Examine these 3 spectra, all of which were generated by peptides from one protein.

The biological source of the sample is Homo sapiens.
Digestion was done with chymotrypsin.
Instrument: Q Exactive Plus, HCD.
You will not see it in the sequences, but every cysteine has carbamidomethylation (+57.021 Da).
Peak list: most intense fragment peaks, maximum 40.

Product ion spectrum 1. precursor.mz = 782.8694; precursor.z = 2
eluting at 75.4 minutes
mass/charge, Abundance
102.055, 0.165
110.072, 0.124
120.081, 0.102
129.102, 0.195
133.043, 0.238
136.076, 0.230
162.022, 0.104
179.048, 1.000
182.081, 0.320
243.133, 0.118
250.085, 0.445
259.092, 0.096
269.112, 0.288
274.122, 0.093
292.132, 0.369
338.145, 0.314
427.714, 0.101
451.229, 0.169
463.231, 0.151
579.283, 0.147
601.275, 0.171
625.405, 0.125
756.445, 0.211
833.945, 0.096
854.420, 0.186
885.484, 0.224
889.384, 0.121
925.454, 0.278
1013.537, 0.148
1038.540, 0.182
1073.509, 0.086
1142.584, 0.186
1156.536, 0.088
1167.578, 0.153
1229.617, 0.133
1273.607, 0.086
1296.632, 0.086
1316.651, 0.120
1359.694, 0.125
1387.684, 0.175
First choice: TRMPDGPVALEESY
Est. probability: 99%
Other candidates: none in contention
Labelled peaks:
  182.081 y1
  269.112 y2
  601.275 b5
  854.420 b8
  427.714 b8^2
  925.454 b9
  463.231 b9^2
  1038.540 b10
  1167.578 b11
  1296.632 b12
  102.055 immonium E
  136.076 immonium Y

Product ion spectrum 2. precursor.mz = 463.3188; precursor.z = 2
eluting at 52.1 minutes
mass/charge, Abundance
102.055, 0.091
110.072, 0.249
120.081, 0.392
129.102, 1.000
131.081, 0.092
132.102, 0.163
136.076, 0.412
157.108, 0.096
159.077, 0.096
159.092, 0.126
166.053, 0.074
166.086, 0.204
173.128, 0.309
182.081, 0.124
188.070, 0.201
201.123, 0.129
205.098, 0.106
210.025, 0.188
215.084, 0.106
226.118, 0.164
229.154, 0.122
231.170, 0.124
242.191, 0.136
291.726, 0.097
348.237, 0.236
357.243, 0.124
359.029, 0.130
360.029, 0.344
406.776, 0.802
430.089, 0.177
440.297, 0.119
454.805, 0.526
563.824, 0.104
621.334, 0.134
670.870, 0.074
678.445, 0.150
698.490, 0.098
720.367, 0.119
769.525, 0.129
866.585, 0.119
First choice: RAVIVRVL
Est. probability: 99%
Other candidates: none in contention
Labelled peaks:
  132.102 y1
  231.170 y2
  698.490 y6
  769.525 y7
  440.297 b4
  348.237 b6^2
  678.445 b6-17
  454.805 p-17^2

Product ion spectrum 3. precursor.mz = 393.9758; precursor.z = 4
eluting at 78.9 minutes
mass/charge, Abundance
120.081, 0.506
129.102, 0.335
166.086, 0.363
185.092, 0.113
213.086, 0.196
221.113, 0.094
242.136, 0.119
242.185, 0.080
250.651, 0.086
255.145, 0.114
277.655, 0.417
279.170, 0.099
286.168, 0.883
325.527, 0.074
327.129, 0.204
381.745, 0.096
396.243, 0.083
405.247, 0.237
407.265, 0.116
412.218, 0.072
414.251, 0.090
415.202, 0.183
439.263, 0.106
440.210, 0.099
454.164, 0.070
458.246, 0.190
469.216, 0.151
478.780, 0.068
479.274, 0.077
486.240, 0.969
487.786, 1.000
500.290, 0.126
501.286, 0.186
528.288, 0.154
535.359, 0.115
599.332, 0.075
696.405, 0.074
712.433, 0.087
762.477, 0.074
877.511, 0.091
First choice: AGRSNLPDNLKKLF
Est. probability: 99%
Other candidates: none in contention
Labelled peaks:
  166.086 y1
  279.170 y2
  407.265 y3
  535.359 y4
  381.745 y6^2
  877.511 y7
  439.263 y7^2
  487.786 y8^2
  325.527 y8^3
  501.286 y13^3
  486.240 b5
  478.780 y8-18^2
  479.274 y8-17^2
  469.216 b5-17
  458.246 a5
  185.092 int. PD-28
  213.086 int. PD
  242.185 int. LK
  327.129 int. PDN
  412.218 int. SNLP
  415.202 int. GRSN
  440.210 int. NLPD
  696.405 int. PDNLKK
  120.081 immonium F

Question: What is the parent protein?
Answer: Cytoplasmic dynein 1 heavy chain 1 (DYNC1H1, Q14204).